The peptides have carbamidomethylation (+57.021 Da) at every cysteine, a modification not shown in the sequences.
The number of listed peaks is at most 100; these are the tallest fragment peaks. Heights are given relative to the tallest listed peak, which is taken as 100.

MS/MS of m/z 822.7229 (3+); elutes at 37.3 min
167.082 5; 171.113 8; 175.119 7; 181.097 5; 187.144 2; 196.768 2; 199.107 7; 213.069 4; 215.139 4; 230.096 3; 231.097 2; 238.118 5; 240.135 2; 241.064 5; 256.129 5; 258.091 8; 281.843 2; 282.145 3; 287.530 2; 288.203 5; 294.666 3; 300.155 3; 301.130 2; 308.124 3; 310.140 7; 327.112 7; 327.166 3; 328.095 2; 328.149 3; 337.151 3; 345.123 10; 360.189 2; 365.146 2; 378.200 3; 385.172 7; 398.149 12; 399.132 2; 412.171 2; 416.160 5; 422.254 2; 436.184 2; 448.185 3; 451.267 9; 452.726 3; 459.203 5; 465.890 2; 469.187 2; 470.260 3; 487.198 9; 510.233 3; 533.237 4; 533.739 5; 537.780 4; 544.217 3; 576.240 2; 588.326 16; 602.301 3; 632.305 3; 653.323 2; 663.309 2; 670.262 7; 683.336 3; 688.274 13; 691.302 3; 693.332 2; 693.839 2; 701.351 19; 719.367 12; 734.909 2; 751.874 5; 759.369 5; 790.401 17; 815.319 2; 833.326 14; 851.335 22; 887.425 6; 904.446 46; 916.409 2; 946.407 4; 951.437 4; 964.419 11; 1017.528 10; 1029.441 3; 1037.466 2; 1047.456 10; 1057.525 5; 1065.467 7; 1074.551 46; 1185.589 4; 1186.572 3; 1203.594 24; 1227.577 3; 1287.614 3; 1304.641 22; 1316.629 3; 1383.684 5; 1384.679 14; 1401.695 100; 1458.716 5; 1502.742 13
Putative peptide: CPSAAGSGYLTPTEGINAMHYLR (very high)
Modified residues: only the fixed ones; Precursor mass error: +0.0 ppm; Intensity explained: 86%; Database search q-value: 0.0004; From protein: Chitinase ChiA (chiA, A5FB63); Protein positions: 1408-1430; Organism: Flavobacterium johnsoniae; Termini: one end was not made by the enzyme
Explained peaks: 1401.695 -> y12, 904.446 -> y7, 1074.551 -> y9, 1203.594 -> y10, 851.335 -> b9, 1304.641 -> y11, 701.351 -> y12^2+, 790.401 -> y6, 588.326 -> y4, 1384.679 -> y12-NH3, 833.326 -> b9-H2O, 688.274 -> b8, 1502.742 -> y13, 398.149 -> b4-H2O, 719.367 -> y5, 964.419 -> b10, 1047.456 -> b11-H2O, 1017.528 -> y8, 345.123 -> b3, 487.198 -> b5, 451.267 -> y3, 171.113 -> int. GI, 258.091 -> b2, 199.107 -> int. TP, 175.119 -> y1, 310.140 -> int. PTE-H2O, 1065.467 -> b11, 385.172 -> int. PTEG, 670.262 -> b8-H2O, 327.112 -> b3-H2O, 887.425 -> y7-NH3, 1383.684 -> y12-H2O, 751.874 -> y13^2+, 256.129 -> int. PSA, 1057.525 -> y9-NH3, 238.118 -> int. PSA-H2O, 181.097 -> int. TP-H2O, 416.160 -> b4, 459.203 -> a5, 288.203 -> y2, 537.780 -> y9^2+, 215.139 -> int. LT, 946.407 -> b10-H2O, 1185.589 -> y10-H2O, 452.726 -> y7^2+, 1186.572 -> y10-NH3, 294.666 -> y4^2+, 308.124 -> int. SGY, 328.149 -> int. PTE, 327.166 -> int. PSAA, 544.217 -> b6, 378.200 -> int. YLT, 282.145 -> int. TPT-H2O, 300.155 -> int. TPT, 1287.614 -> y11-NH3, 230.096 -> a2, 602.301 -> y10^2+, 360.189 -> y5^2+, 469.187 -> b5-H2O, 1037.466 -> a11, 301.130 -> int. HY, 365.146 -> int. GSGY, 231.097 -> int. TE, 187.144 -> int. LT-CO

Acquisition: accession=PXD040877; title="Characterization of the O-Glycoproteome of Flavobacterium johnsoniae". Species of origin: Flavobacterium johnsoniae UW101. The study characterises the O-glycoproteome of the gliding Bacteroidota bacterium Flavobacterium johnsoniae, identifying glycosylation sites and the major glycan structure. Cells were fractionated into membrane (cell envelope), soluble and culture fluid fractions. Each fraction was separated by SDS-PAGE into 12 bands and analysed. Sample details: strain: UW101; extract: SDS-PAGE gel bands, trypsin digest. Protein digestion was performed with trypsin. The experiment used Orbitrap Fusion Lumos as its mass spectrometer.